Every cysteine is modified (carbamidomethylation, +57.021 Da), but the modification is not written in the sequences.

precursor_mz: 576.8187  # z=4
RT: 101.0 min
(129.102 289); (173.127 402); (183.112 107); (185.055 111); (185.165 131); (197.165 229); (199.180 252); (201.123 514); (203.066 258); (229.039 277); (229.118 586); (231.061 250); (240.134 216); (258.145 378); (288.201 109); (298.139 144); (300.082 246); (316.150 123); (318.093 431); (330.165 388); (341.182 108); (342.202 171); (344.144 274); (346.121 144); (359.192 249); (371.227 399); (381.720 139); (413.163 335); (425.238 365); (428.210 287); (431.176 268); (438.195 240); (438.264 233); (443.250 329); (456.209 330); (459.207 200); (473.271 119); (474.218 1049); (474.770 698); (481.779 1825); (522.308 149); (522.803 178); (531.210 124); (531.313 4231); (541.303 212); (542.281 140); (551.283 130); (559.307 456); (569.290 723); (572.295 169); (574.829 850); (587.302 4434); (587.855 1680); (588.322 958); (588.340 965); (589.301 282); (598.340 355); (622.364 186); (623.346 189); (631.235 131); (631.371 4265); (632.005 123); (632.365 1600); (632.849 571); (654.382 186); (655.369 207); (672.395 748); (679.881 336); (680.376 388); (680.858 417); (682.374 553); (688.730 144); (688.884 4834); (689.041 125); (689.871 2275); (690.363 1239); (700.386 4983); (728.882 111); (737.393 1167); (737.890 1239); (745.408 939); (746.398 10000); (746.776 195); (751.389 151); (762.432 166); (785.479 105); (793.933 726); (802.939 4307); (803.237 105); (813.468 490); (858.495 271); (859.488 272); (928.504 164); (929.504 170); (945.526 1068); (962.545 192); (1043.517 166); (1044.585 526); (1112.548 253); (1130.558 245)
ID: KETDLLLDDSLVSIFGNRRL
Match probability: 99%
Calculated monoisotopic mass: 2303.2485 Da
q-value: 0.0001
Source protein: Peroxiredoxin-5, mitochondrial (PRDX5, P30044)
What each peak is:
* 746.398 = y13 2+
* 700.386 = b6
* 688.884 = y12 2+
* 587.302 = b5
* 802.939 = y14 2+
* 631.371 = y11 2+
* 531.313 = y9 2+
* 481.779 = y8 2+
* 587.855 = y10 2+
* 737.890 = y13-NH3 2+
* 737.393 = y13-H2O 2+
* 945.526 = y8-NH3
* 474.218 = b4
* 745.408 = y6-NH3
* 672.395 = a6
* 793.933 = y14-H2O 2+
* 569.290 = b5-H2O
* 229.118 = int. DL
* 682.374 = b6-H2O
* 1044.585 = y9-NH3
* 201.123 = int. SL
* 813.468 = b7
* 559.307 = a5
* 318.093 = int. DDS
* 173.127 = int. SL-CO
* 680.376 = y12-NH3 2+
* 330.165 = int. TDL
* 258.145 = b2
* 598.340 = y5-NH3
* 679.881 = y12-H2O 2+
* 456.209 = b4-H2O
* 443.250 = int. TDLL
* 344.144 = int. LDD
* 859.488 = y15 2+
* 858.495 = y7-NH3
* 431.176 = int. LDDS
* 203.066 = int. DS
* 1112.548 = b10-H2O
* 231.061 = int. DD
* 359.192 = b3
* 300.082 = int. DDS-H2O
* 1130.558 = b10
* 438.264 = y7 2+
* 240.134 = b2-H2O
* 459.207 = int. ETDL
* 962.545 = y8
* 622.364 = y11-H2O 2+
* 522.803 = y9-NH3 2+
* 342.202 = int. DLL
* 929.504 = b8 iso1
* 762.432 = y6
* 1043.517 = b9
* 928.504 = b8
* 522.308 = y9-H2O 2+
* 298.139 = int. DSL-H2O
* 346.121 = int. ETD
* 381.720 = y6 2+
* 316.150 = int. DSL
* 473.271 = y8-NH3 2+
* 185.055 = int. DS-H2O
* 288.201 = y2
* 341.182 = b3-H2O
* 183.112 = int. SL-H2O
* 785.479 = a7

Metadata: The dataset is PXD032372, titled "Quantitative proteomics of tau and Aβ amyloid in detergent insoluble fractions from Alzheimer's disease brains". Sample from Homo sapiens. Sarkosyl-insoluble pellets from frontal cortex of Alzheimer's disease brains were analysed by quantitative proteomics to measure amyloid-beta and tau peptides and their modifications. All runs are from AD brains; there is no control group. Conditions of this sample: material: frontal cortex; clinical group: Alzheimer's disease. Protease used: Lys-N. Precursors were fragmented using HCD; instrument: Orbitrap Eclipse.